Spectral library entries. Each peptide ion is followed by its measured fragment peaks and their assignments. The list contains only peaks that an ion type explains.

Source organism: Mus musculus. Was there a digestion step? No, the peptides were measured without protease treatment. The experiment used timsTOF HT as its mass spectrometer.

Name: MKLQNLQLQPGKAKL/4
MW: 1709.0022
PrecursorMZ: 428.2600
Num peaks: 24
242.146 17 b4-H2O²⁺
260.192 5 y2
283.178 19 internal-PGK
331.236 14 y3
354.213 42 internal-PGKA
356.194 13 b3-NH3
362.722 5 y7-NH3²⁺
371.232 8 y7²⁺
373.225 5 b3
385.255 9 internal-GKAK
467.261 15 internal-QLQP
469.276 10 internal-LQNL
483.292 5 y9-NH3²⁺
484.290 9 y13³⁺
501.283 9 b4
516.354 11 y5
598.309 8 b5-NH3
613.406 100 y6
615.326 5 b5
724.432 13 y7-NH3
728.419 8 b6
741.461 5 y7
854.553 5 y8
1209.724 5 y11
Confidence: 99%

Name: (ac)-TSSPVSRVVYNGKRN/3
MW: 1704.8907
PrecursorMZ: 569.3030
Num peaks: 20
272.121 6 internal-SSP
294.667 4 y5²⁺
300.114 4 b3-H2O
367.683 5 y6-NH3²⁺
379.195 6 b7²⁺
417.257 4 y3
425.729 6 y7²⁺
463.598 39 y12³⁺
492.608 7 y13³⁺
492.943 13 y13³⁺ isotope
521.616 10 y14³⁺
596.830 14 y10²⁺
646.362 6 y11²⁺
646.863 9 y11²⁺ isotope
686.374 4 y12-NH3²⁺
694.892 100 y12²⁺
738.408 15 y13²⁺
751.392 7 y6
781.918 29 y14²⁺
850.444 5 y7
Confidence: 99%